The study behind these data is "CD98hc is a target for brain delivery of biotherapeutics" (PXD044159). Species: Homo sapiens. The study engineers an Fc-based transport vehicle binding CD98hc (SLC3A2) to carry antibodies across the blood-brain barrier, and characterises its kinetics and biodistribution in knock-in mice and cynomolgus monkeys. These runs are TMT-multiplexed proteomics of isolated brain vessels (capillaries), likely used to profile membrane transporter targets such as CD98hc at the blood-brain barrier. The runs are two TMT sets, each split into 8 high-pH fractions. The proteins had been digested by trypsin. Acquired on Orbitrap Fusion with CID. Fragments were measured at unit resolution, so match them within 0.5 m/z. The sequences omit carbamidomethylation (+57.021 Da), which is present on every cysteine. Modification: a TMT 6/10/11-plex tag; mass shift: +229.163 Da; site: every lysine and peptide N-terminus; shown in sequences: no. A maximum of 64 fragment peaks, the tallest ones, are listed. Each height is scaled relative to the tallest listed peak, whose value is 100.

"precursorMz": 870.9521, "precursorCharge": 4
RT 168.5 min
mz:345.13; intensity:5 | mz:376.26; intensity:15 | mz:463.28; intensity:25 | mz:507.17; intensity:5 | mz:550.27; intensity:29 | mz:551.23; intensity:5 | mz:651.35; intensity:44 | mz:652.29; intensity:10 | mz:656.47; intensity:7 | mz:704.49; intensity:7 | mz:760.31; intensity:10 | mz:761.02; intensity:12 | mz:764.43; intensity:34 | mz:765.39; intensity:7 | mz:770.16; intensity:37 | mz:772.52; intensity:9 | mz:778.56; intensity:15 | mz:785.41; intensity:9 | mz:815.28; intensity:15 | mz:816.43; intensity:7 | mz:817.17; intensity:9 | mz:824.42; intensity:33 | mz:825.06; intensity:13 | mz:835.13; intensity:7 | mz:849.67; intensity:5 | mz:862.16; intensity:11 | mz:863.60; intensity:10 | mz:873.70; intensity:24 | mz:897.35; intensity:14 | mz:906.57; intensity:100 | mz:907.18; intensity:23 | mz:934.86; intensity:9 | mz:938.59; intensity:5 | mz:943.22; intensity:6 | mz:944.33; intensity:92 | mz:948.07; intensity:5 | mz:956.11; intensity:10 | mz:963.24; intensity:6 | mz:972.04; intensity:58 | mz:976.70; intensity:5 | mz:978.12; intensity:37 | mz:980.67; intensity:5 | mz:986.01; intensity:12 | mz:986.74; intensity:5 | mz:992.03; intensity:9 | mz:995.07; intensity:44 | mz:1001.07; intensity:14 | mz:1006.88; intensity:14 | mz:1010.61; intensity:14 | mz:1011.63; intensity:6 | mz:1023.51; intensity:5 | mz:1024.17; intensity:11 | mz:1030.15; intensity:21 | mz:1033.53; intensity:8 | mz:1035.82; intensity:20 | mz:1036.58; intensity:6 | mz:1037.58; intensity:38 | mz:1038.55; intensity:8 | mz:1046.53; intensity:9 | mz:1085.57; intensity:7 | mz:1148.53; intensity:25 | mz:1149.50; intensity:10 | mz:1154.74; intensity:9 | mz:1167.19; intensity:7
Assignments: 376.26 [y1]; 463.28 [y2]; 550.27 [y3]; 651.35 [y4]; 764.43 [y5]; 863.60 [y6]; 1010.61 [y7]; 704.49 [y10^2]; 1167.19 [y17^2]; 778.56 [y17^3]; 345.13 [b1]; 1033.53 [b7]; 1148.53 [b8]; 956.11 [b14^2]; 1037.58 [b15^2]; 1154.74 [b17^2]; 770.16 [b17^3]; 824.42 [b18^3]; 873.70 [b19^3]; 906.57 [b20^3]; 944.33 [b21^3]; 978.12 [b22^3]; 1035.82 [b24^3]; 551.23 [y3 iso1]; 652.29 [y4 iso1]; 765.39 [y5 iso1]; 1011.63 [y7 iso1]; 1149.50 [b8 iso1]
Sequence: N(+0.98)GILYLEDPVNHEWYPHYFVLTSSK
Match confidence: probable
Modified residues: deamidation on N1
Theoretical neutral mass: 3479.7807 Da
Precursor mass error: -0.4 ppm
From protein: 1-phosphatidylinositol 4,5-bisphosphate phosphodiesterase gamma-1 (PLCG1, P19174)
Organism: Homo sapiens
Stretches of unproven order: G2-E7, P9-W14, P16-H17